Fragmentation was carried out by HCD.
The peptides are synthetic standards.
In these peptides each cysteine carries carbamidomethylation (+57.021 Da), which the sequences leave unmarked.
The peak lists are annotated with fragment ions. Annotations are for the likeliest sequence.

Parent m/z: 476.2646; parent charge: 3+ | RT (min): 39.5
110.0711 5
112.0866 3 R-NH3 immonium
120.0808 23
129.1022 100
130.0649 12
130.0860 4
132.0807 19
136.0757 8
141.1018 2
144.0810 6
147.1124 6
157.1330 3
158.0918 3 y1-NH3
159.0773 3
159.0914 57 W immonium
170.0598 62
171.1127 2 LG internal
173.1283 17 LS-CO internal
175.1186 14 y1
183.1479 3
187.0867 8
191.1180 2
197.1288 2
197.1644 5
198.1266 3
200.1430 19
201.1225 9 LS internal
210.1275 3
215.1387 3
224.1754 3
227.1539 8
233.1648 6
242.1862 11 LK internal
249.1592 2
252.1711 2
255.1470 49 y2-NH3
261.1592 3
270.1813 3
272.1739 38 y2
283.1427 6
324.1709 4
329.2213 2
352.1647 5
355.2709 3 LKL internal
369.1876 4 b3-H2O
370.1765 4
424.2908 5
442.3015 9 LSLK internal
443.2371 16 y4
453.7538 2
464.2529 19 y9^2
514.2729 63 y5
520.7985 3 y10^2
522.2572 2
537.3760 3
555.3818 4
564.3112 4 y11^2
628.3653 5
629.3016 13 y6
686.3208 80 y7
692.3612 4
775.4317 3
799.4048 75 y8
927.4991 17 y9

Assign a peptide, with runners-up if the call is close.
WLSLKLGDAGNPR (high, 99%)

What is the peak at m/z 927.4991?
m/z 927.4991 corresponds to y9, i.e. the last 9 residues (KLGDAGNPR), charge 1+.